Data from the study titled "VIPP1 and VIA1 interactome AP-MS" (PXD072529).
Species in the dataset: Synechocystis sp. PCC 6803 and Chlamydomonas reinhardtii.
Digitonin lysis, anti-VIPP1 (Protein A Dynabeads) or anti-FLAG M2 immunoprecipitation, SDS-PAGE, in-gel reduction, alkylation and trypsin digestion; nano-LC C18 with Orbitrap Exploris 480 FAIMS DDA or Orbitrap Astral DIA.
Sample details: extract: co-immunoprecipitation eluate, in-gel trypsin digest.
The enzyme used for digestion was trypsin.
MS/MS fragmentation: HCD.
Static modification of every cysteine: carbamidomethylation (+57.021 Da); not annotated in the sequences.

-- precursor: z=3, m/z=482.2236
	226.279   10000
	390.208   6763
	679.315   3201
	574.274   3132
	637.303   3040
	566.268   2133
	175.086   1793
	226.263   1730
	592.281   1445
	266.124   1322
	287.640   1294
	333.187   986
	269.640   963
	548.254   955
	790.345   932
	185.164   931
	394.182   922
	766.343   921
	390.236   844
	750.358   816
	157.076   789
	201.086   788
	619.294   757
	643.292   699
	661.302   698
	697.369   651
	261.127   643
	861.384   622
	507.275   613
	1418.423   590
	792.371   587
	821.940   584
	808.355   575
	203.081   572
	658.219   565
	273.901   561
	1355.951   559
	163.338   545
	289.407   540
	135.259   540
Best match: AGHQTAAESW[Oxidation]GTGR
Reliability: 0.90
Monoisotopic mass: 1443.6491 Da; Backbone bonds with an ion: 8 of 13; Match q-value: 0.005; Observed mass: 1443.649 Da; Residues whose order the peaks leave open: A1-H3, T5-A6, T12-R14
Fragment matches:
	226.279   10000 unknown
	390.208   6763 y4
	679.315   3201 y6
	574.274   3132 y5-H2O
	637.303   3040 b7
	566.268   2133 b6
	175.086   1793 unknown
	226.263   1730 unknown
	592.281   1445 y5
	266.124   1322 b3
	287.640   1294 y5-H2O^2+
	333.187   986 y3
	269.640   963 unknown
	548.254   955 b6-H2O
	790.345   932 y7-H2O
	185.164   931 unknown
	394.182   922 b4
	766.343   921 b8
	390.236   844 unknown
	750.358   816 unknown
	157.076   789 unknown
	201.086   788 AE internal
	619.294   757 b7-H2O
	643.292   699 unknown
	661.302   698 y6-H2O
	697.369   651 unknown
	261.127   643 unknown
	861.384   622 y8-H2O
	507.275   613 unknown
	1418.423   590 unknown
	792.371   587 unknown
	821.940   584 unknown
	808.355   575 y7
	203.081   572 unknown
	658.219   565 unknown
	273.901   561 unknown
	1355.951   559 unknown
	163.338   545 unknown
	289.407   540 unknown
	135.259   540 unknown